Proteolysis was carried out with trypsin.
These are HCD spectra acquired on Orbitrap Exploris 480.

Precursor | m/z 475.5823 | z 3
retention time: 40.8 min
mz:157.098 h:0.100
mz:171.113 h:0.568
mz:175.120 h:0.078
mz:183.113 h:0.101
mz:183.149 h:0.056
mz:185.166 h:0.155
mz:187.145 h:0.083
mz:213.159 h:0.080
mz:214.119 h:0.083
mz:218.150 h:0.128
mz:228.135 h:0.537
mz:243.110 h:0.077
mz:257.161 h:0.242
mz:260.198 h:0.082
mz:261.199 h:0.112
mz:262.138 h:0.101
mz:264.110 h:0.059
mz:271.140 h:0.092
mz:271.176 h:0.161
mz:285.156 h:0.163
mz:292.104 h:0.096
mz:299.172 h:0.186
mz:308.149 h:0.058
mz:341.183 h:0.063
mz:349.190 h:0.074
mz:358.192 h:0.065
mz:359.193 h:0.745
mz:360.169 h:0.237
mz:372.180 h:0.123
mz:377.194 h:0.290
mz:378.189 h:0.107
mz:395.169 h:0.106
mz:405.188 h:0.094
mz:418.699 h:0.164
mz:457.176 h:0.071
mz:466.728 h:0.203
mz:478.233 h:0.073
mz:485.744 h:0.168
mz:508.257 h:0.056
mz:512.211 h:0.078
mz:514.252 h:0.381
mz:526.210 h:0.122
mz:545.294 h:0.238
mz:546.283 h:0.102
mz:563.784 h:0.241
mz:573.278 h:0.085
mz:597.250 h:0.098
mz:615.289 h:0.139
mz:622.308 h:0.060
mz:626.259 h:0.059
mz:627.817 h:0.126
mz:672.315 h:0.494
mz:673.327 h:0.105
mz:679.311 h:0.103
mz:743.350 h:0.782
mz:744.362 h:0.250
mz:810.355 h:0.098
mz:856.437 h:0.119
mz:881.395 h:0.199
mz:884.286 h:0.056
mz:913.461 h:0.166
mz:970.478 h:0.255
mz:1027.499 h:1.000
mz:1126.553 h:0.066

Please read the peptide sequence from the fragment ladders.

The precursor ion at m/z 475.5823 carries charge 3+, so its neutral mass is 1423.725 Da.

From the C-terminus, the y series, with water plus one proton (19.018) as its origin:
y2 218.150: +199.132 = maybe A + K; order not shown
y3 349.190: +131.040 = M
y4 478.233: +129.043 = E
y5 615.289: +137.056 = H
y6 672.315: +57.026 = G
y7 743.350: +71.035 = A
y8 856.437: +113.087 = L/I
y9 913.461: +57.024 = G
y10 970.478: +57.017 = G
y11 1027.499: +57.021 = G
y12 1126.553: +99.054 = V
From the end of the y ladder to the whole peptide (MH+): 298.18 = a gap (residues unknown)

The b-ion series, read from the N-terminus, with a start of 1.007 (one proton):
b2 171.113: +170.106 = maybe A + V, or G + L/I; order not shown
b3 228.135: +57.022 = G
b4 299.172: +71.037 = A

From these steps alone: {170.106}GAVGGGLAGHEM{199.132}. Leu and Ile weigh the same, so both are written L.

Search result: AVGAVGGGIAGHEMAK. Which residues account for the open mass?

AV weighs 170.106, for the gap of 170.106.
AK weighs 199.132, for the gap of 199.132.
The whole peptide comes to 1423.724 Da, against 1423.725 measured.

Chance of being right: 0.99
What each peak is: 157.098: internal VG, 171.113: b2, 214.119: internal VGG, 218.150: y2, 228.135: b3, 271.140: internal VGGG, 271.176: a4, 285.156: internal GAVG, 299.172: b4, 308.149: y5^2, 349.190: y3, 372.180: y7^2, 395.169: internal AGHE, 478.233: y4, 485.744: y10^2, 514.252: y11^2, 563.784: y12^2, 615.289: y5, 627.817: y14^2, 672.315: y6, 743.350: y7, 856.437: y8, 913.461: y9, 970.478: y10, 1027.499: y11, 1126.553: y12